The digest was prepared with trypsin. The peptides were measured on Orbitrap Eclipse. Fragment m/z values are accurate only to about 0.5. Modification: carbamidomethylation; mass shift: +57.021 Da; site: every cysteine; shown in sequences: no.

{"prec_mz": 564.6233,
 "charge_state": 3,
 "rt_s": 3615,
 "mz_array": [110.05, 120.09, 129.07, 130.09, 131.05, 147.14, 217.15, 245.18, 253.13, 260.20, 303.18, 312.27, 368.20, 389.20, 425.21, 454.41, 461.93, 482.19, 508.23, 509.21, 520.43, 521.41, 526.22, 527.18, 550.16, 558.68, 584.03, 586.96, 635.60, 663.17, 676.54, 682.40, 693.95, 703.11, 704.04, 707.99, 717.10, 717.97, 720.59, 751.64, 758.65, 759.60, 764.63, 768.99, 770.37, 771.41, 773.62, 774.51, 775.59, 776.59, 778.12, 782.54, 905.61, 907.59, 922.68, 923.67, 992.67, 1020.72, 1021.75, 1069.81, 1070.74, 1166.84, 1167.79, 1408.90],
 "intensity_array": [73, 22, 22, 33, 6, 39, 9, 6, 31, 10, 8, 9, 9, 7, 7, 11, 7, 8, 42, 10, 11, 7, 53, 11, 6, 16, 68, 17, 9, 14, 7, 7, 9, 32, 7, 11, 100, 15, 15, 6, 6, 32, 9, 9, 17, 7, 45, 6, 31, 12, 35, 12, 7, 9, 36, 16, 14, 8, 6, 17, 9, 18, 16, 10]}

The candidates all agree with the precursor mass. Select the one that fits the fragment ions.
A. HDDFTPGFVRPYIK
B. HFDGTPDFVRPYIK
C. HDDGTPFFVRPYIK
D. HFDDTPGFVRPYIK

C = HDDGTPFFVRPYIK. Ion types: b and y; matched: 19 for A, 17 for B, 25 for C and 16 for D.

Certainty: very strong, 99%
Ions assigned: 110.05 is imm H | 120.09 is imm F | 147.14 is y1 | 253.13 is b2 | 260.20 is y2 | 312.27 is b6^2 | 368.20 is b3 | 425.21 is b4 | 461.93 is y7^2 | 508.23 is b5-H2O | 509.21 is b5-H2O M+1 | 520.43 is y4 | 526.22 is b5 | 527.18 is b5 M+1 | 558.68 is prec-H2O^3 | 584.03 is y9^2 | 586.96 is b10^2 | 635.60 is b11^2 | 663.17 is y11^2 | 676.54 is y5 | 707.99 is b12-H2O^2 | 717.10 is b12^2 | 720.59 is y12^2 | 758.65 is y6-NH3 | 764.63 is b13-H2O^2 | 768.99 is y13-H2O^2 | 770.37 is b7 | 771.41 is b7 M+1 | 773.62 is b13^2 | 775.59 is y6 | 776.59 is y6 M+1 | 778.12 is y13^2 | 905.61 is y7-NH3 | 922.68 is y7 | 923.67 is y7 M+1 | 1069.81 is y8 | 1070.74 is y8 M+1 | 1166.84 is y9 | 1167.79 is y9 M+1